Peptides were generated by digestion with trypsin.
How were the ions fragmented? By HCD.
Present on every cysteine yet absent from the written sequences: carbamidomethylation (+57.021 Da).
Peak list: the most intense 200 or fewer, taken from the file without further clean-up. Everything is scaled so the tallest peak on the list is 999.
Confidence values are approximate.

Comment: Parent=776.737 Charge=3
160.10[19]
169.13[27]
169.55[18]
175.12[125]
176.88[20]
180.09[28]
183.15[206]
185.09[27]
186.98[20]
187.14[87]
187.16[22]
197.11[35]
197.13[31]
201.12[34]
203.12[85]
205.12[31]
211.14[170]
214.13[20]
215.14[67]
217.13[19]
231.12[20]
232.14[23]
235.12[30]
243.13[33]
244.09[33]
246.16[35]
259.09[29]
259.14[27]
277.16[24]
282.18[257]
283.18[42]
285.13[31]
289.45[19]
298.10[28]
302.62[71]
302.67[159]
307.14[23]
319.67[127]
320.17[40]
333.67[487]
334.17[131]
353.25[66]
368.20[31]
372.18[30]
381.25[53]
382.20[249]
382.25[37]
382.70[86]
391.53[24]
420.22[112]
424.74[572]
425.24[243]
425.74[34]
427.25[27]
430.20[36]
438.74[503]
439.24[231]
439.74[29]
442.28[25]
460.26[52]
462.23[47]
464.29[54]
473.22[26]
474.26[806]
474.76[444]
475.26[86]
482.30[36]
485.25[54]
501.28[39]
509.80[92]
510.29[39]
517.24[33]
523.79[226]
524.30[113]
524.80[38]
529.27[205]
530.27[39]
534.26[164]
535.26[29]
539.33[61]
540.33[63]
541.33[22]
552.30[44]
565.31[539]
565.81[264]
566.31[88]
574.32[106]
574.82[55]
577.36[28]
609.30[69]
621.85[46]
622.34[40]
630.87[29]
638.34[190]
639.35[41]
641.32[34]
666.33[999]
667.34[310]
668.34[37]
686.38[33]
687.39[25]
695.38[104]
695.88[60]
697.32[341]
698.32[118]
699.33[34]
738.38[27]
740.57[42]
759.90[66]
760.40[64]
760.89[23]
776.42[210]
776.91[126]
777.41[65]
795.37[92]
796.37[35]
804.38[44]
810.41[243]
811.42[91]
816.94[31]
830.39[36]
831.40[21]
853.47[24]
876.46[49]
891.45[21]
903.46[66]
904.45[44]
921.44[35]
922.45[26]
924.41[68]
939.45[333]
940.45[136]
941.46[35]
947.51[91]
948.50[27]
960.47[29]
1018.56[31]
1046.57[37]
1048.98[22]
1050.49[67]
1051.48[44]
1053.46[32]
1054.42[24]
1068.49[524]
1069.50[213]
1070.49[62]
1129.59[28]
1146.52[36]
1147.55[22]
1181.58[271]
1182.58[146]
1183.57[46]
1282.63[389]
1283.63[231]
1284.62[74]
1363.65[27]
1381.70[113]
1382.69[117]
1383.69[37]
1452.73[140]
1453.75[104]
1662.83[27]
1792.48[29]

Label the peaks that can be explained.
175.12 (y1+ +R), 420.22 (y4+ +GST), 534.26 (y5+ +N), 697.32 (y6+ +Y), 810.41 (y7+ +L), 939.45 (y8+ +E), 1068.49 (y9+ +E), 1181.58 (y10+ +L), 1282.63 (y11+ +T), 1381.70 (y12+ +V), 1452.73 (y13+ +A), 214.13 (b2+ +GR), 430.20 (b4+ +DT), 529.27 (b5+ +V), 666.33 (b6+ +H), 333.67 (b6++), 382.20 (b7++ +P), 876.46 (b8+ +L), 438.74 (b8++), 947.51 (b9+ +A), 474.26 (b9++), 1046.57 (b10+ +V), 523.79 (b10++), 574.32 (b11++ +T), 695.38 (b13++ +LE), 759.90 (b14++ +E), 259.14 (y2-NH3+), 517.24 (y5-NH3+), 921.44 (y8-H2O+), 1050.49 (y9-H2O+), 197.11 (b2-NH3+), 565.31 (b11-H2O++), 621.85 (b12-H2O++), 622.34 (b12-NH3++), 501.28 (a5+), 638.34 (a6+), 183.15 (PL-CO internal), 187.14 (TL-CO internal), 197.13 (TL-H2O internal), 201.12 (TV internal), 211.14 (PL internal), 215.14 (TL internal), 235.12 (HP internal), 243.13 (LE internal), 259.09 (EE internal), 277.16 (LY internal), 282.18 (PLA internal), 372.18 (LEE internal), 381.25 (PLAV internal), 473.22 (TLEE internal), 482.30 (PLAVT internal), 283.18 (PLA internal M+1), 334.17 (b6++ M+1), 382.70 (b7++ M+1), 439.24 (b8++ M+1), 439.74 (b8++ M+2), 474.76 (b9++ M+1), 475.26 (b9++ M+2), 524.30 (b10++ M+1), 524.80 (b10++ M+2), 530.27 (b5+ M+1), 535.26 (y5+ M+1), 565.81 (b11-H2O++ M+1), 566.31 (b11-H2O++ M+2), 574.82 (b11++ M+1), 639.35 (a6+ M+1), 667.34 (b6+ M+1), 668.34 (b6+ M+2), 695.88 (b13++ M+1), 698.32 (y6+ M+1), 699.33 (y6+ M+2), 760.40 (b14++ M+1), 760.89 (b14++ M+2), 811.42 (y7+ M+1), 940.45 (y8+ M+1), 941.46 (y8+ M+2), 948.50 (b9+ M+1), 1051.48 (y9-H2O+ M+1), 1069.50 (y9+ M+1), 1070.49 (y9+ M+2), 1182.58 (y10+ M+1), 1283.63 (y11+ M+1), 1284.62 (y11+ M+2), 1382.69 (y12+ M+1), 1383.69 (y12+ M+2)

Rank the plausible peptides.
- GRDTVHPLAVTLEELYNGSTR (99%)

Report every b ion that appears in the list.
b2, b4, b5, b6, b7, b8, b9, b10, b11, b13 and b14.

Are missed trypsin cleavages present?
1, namely after R2.